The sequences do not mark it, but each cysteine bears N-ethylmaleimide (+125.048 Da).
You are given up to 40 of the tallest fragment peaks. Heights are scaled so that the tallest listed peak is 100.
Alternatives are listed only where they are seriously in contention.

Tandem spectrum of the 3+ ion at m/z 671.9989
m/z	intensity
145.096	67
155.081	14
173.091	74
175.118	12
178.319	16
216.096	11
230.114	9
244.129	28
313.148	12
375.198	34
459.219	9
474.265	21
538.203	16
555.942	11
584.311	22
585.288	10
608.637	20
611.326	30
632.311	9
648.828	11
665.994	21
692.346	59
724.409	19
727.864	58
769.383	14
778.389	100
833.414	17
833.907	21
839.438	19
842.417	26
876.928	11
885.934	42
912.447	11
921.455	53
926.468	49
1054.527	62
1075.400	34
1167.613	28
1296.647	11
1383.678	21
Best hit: TAASQTASEIQSDIHVAER
Assignment confidence: very strong
PTMs: none
Error: -0.7 ppm
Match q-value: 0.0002
Organism: Rhodotorula toruloides
Neutral mass: 2012.975 Da
Order not shown by the fragments: T1-A2, A17-E18
What each peak is: a(2) (145.096) | b(2)-H2O (155.081) | b(2) (173.091) | y(1) (175.118) | internal SQ (216.096) | internal QT (230.114) | b(3) (244.129) | b(4)-H2O (313.148) | y(3) (375.198) | b(5) (459.219) | y(4) (474.265) | y(10)^2 (584.311) | y(5) (611.326) | y(11)^2 (648.828) | precursor-H2O^3 (665.994) | y(12)^2 (692.346) | y(6) (724.409) | y(13)^2 (727.864) | y(14)-H2O^2 (769.383) | y(14)^2 (778.389) | y(15)-H2O^2 (833.414) | y(15)-NH3^2 (833.907) | y(7) (839.438) | y(15)^2 (842.417) | y(16)-H2O^2 (876.928) | y(16)^2 (885.934) | y(17)-H2O^2 (912.447) | y(17)^2 (921.455) | y(8) (926.468) | y(9) (1054.527) | y(10) (1167.613) | y(11) (1296.647) | y(12) (1383.678)

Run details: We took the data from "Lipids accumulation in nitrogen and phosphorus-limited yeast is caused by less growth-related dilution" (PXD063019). The study's record names Yarrowia lipolytica and Rhodotorula toruloides. Sample details: strain: IFO0880; material: cells; method: label-free data-dependent acquisition, Orbitrap Fusion Lumos. The protease used was trypsin. Fragmentation by HCD.